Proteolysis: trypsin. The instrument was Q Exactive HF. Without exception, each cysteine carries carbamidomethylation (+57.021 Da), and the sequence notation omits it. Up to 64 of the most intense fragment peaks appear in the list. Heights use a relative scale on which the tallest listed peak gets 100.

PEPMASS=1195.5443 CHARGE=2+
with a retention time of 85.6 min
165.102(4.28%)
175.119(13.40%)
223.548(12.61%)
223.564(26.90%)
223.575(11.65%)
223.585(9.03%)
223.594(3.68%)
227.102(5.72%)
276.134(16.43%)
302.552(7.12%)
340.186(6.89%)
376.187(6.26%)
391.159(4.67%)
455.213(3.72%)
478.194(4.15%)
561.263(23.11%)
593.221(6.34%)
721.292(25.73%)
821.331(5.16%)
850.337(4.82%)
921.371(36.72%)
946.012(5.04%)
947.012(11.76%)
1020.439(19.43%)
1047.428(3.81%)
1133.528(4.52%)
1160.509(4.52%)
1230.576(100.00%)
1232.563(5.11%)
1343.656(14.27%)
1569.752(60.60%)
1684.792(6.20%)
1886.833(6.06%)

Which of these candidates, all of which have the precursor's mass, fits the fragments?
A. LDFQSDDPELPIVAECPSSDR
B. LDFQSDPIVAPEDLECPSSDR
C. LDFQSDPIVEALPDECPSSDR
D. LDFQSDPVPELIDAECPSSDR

(A)
Matched ions (b and y): 16 for A, 7 for B, 7 for C and 8 for D.

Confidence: 99%
Identified fragments: 175.12 (y1), 561.26 (y5), 721.29 (y6), 850.34 (y7), 921.37 (y8), 1020.44 (y9), 1133.53 (y10), 1230.58 (y11), 1343.66 (y12), 1569.75 (y14), 1684.79 (y15), 1886.83 (y17), 376.19 (b3), 821.33 (b7), 1047.43 (b9), 1160.51 (b10), 227.10 (PE internal), 276.13 (FQ internal), 340.19 (PEL internal), 391.16 (DFQ internal), 455.21 (DPEL internal), 478.19 (DFQS internal)